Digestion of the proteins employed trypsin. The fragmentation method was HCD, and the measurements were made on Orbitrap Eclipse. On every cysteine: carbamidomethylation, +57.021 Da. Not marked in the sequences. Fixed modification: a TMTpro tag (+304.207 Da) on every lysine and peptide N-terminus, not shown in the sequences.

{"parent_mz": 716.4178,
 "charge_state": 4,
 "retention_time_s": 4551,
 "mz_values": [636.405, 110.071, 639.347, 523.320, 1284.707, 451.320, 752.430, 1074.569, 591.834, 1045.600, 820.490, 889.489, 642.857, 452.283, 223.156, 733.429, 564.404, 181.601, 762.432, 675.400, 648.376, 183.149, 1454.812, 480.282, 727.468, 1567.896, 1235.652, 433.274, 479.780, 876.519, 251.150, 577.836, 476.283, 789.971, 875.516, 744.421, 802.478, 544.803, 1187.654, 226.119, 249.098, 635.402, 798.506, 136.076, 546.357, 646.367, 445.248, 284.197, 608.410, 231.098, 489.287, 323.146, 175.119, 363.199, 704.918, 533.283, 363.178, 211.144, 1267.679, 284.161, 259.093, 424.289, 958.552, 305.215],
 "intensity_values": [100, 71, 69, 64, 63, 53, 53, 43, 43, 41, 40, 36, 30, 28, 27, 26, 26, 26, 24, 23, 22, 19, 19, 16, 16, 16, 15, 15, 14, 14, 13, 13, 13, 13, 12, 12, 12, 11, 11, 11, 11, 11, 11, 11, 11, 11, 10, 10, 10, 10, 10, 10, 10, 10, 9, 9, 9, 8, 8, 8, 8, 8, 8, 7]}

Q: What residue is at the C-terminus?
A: R (arginine).

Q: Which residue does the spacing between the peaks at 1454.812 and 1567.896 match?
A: A residue mass of 113.084, that of leucine or isoleucine (L/I), matches the observed gap of 113.084.

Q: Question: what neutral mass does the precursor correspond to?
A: The calculation (m/z − 1.00728) × 4 returns 2861.642 Da.

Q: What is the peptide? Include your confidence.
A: FALPSPQHILGLPIGQHIYLSTR (confidence 99%)

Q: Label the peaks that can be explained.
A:
imm(H)	110.071
imm(Y)	136.076
y1	175.119
internal-LP-CO	183.149
internal-LP	211.144
internal-HI-CO	223.156
internal-PQ	226.119
internal-HI	251.150
internal-ILG	284.197
whole tag	305.215
internal-GQH	323.146
internal-PQH	363.178
y3	363.199
a1	424.289
y7^2+	445.248
b1	452.283
y4	476.283
b2	523.320
internal-PIGQH	533.283
b8^2+	591.834
a3	608.410
b3	636.405
y5	639.347
y11^2+	642.857
internal-PQHILG	646.367
b9^2+	648.376
b10^2+	704.918
b11^2+	733.429
y6	752.430
b12^2+	789.971
b5-H2O	802.478
b5	820.490
y7	889.489
b7	1045.600
y9	1074.569
y10	1187.654
y11-NH3	1267.679
y11	1284.707
y13	1454.812
y14	1567.896

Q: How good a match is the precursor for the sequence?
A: The deviation from the calculated m/z of 716.4133 is +6.3 ppm.

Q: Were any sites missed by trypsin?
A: None.